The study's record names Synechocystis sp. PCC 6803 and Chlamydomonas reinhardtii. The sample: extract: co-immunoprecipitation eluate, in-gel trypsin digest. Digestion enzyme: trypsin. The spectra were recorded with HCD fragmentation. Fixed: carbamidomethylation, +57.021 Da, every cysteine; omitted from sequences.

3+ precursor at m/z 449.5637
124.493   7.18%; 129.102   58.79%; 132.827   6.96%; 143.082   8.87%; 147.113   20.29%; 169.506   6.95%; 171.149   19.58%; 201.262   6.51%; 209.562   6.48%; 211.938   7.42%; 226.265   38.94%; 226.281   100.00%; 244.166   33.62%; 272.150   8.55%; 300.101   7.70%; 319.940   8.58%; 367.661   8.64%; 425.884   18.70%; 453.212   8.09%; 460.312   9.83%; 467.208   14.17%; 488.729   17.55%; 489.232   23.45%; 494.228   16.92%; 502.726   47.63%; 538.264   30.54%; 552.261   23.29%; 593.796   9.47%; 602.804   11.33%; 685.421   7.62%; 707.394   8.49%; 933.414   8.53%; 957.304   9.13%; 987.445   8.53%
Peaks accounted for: [(129.102, "y1-H2O"), (143.082, "b2"), (147.113, "y1"), (244.166, "y2"), (367.661, "b8^2"), (425.884, "y14^3"), (467.208, "b11^2"), (494.228, "y11-H2O^2"), (502.726, "b12^2"), (552.261, "b13^2"), (593.796, "y13-H2O^2"), (602.804, "y13^2"), (933.414, "b11")]
Potential peptides:
* AAAKPAADGAAAVPK, carrying a calcium ion in place of two protons (+37.947 Da) at an undetermined site (0.40)